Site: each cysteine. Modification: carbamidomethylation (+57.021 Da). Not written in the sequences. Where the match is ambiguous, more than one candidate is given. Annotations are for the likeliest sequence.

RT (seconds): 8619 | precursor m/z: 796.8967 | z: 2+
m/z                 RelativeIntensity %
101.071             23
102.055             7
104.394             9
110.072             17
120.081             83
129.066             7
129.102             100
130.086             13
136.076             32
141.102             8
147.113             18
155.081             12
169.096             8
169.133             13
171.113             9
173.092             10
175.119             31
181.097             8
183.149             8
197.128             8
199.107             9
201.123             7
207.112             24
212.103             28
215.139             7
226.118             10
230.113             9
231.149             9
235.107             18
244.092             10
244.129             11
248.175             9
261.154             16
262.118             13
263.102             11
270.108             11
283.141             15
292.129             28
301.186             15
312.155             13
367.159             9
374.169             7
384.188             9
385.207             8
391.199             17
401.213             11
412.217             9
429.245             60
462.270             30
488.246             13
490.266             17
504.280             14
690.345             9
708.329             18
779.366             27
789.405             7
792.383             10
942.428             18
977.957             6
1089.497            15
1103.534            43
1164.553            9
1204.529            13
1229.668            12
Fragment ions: y_1 (147.113), y_2 (261.154), y_4 (429.245), y_7 (792.383), y_10 (1103.534), b_3 (391.199), b_4 (490.266), b_7^2 (401.213), b_10 (1164.553), y_1-18 (129.102), y_1-17 (130.086), y_2-17 (244.129), y_4-17 (412.217), b_3-17 (374.169), a_2 (248.175), a_4 (462.270), int. PAN (283.141), int. DVP (312.155), imm E (102.055), imm F (120.081)
Proposed peptide: KFDVPVDFSEPANK
Est. probability: 0.90
Elemental formula: C73H109N17O23; Monoisotopic mass: 1591.7882 Da; Explained intensity: 46%; Backbone bonds with an ion: 6 of 13; Source protein: Ribonuclease R (rnr, A0ABR4RCS7); Order not fixed by the main ion series: K1-D3, P5-D7, F8-E10, P11-A12

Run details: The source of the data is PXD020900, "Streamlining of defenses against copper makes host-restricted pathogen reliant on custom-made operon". This sample is of Bordetella bronchiseptica origin. Conditions of this sample: material: cells; medium: Stainer-Scholte medium. Proteolysis was carried out with trypsin. Acquisition was done on Q Exactive.